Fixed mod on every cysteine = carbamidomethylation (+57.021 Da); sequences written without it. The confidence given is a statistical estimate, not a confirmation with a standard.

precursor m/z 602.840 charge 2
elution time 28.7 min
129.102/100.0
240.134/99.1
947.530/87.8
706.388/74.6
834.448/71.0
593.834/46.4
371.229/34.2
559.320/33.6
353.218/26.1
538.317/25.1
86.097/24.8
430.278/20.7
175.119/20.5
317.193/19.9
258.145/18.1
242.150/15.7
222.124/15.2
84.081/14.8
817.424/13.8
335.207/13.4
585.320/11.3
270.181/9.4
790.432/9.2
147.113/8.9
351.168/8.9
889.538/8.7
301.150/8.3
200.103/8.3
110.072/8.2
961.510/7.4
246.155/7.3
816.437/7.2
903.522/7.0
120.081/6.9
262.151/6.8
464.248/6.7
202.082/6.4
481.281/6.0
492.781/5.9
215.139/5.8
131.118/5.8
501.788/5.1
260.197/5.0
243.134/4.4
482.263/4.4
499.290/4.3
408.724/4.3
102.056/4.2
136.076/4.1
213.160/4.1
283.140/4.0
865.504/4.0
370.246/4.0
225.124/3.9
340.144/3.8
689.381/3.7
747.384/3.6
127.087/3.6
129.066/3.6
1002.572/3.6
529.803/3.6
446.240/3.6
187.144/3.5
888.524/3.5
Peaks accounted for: 175.12 [y1+ +R], 246.16 [y2+ +A], 317.19 [y3+ +A], 430.28 [y4+ +I], 559.32 [y5+ +E], 706.39 [y6+ +F], 834.45 [y7+ +Q], 947.53 [y8+ +L], 538.32 [y9++ +K], 258.15 [b2+ +EK], 371.23 [b3+ +L], 499.29 [b4+ +Q], 816.44 [y7-H2O+], 817.42 [y7-NH3+], 408.72 [y7-H2O++], 529.80 [y9-NH3++], 240.13 [b2-H2O+], 353.22 [b3-H2O+], 481.28 [b4-H2O+], 482.26 [b4-NH3+], 102.06 [a1+], 593.83 [precursor-H2O++], 215.14 [int(EI-CO)], 225.12 [int(EI-H2O)], 242.15 [int(LQ)], 243.13 [int(EI)], 370.25 [int(KLQ)], 84.08 [Imm-K-NH3], 86.10 [Imm-L/I], 120.08 [Imm-F]
Proposed sequence: EKLQFEIAAR (99%)
PTMs: none
Elemental formula: C54H89N15O16
Calculated mass: 1203.6612 Da
Bonds covered: 9 of 9
Measured neutral mass: 1203.665 Da
Residues whose order the peaks leave open: none

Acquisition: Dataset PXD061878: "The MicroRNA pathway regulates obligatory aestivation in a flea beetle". The sample was prepared from Psylliodes chrysocephalus. Digestion was done with trypsin. Instrument: Q Exactive, HCD.